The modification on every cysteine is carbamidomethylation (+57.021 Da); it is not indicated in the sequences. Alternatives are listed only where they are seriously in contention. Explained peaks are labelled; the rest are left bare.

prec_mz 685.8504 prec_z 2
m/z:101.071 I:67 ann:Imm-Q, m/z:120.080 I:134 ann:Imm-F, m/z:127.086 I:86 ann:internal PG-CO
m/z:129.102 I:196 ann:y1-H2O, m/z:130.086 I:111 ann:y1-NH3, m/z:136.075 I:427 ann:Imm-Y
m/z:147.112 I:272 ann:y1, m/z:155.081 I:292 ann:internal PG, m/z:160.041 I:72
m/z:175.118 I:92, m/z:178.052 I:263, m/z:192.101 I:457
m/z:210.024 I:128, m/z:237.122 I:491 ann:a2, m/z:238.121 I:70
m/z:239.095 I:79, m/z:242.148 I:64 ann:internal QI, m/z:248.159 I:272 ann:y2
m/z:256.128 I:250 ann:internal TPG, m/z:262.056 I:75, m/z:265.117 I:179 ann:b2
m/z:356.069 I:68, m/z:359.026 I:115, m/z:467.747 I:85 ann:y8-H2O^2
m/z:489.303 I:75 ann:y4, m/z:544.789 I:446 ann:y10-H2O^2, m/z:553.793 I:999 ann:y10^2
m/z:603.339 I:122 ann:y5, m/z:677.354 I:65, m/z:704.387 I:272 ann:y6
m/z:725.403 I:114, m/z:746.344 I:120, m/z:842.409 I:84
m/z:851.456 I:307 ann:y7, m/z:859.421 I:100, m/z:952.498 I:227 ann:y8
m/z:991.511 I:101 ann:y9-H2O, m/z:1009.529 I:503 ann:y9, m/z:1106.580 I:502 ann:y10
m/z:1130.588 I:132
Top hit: YTPGTFTNQITK
P(correct): 99%
Mods: none; Calculated mass: 1369.6878 Da; Mass error: -1.1 ppm; Matched intensity: 76%; Bonds covered: 9 of 11; Observed mass: 1369.686 Da

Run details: Sample details: organism: bacterioplankton community (unclassified bacteria); material: seawater, 0.2-3 µm filter fraction (free-living bacteria); setting: coastal North Sea, 1 m depth, spring phytoplankton bloom; time: sampling day 7; time of day: 9 pm (late); fraction: gel slice 19. Proteins were cut into peptides with trypsin. Spectra were recorded on Q Exactive using HCD fragmentation.